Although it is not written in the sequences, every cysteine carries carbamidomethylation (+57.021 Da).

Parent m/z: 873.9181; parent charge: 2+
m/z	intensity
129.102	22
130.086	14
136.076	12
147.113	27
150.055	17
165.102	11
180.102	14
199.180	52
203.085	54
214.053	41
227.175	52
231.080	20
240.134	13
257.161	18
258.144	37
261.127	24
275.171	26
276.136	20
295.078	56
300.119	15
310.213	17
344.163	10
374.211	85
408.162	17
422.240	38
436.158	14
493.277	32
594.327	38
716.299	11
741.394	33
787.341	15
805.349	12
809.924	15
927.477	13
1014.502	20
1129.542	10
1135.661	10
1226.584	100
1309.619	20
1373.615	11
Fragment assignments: 147.113 = y1, 275.171 = y2, 422.240 = y3, 493.277 = y4, 594.327 = y5, 741.394 = y6, 927.477 = y7, 1014.502 = y8, 1226.584 = y10, 1373.615 = y11, 227.175 = b2, 374.211 = b3, 129.102 = y1-H2O, 130.086 = y1-NH3, 257.161 = y2-H2O, 258.144 = y2-NH3, 1309.619 = y11-CH4SO, 310.213 = b3-CH4SO, 199.180 = a2, 261.127 = int. LM(+15.99), 276.136 = int. FQ, 295.078 = int. M(+15.99)M(+15.99), 300.119 = int. PDS, 408.162 = int. LM(+15.99)M(+15.99)
Assignment: LLM(+15.99)M(+15.99)PDSWFTAFQK - near certain
Mods: oxidation on M3 and oxidation on M4 | Elemental formula: C81H119N17O22S2 | Matched intensity: 74% | From protein: ATP synthase F(0) complex subunit B1, mitochondrial (asb-1, Q20053) | Protein positions: 107-120 | Taxon: Caenorhabditis elegans | Order not shown by the fragments: P5-D6

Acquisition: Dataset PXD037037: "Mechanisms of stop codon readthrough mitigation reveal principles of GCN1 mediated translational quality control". Organisms in this study: Caenorhabditis elegans and Homo sapiens. For digestion, trypsin was used. Data were collected with HCD fragmentation on Q Exactive HF.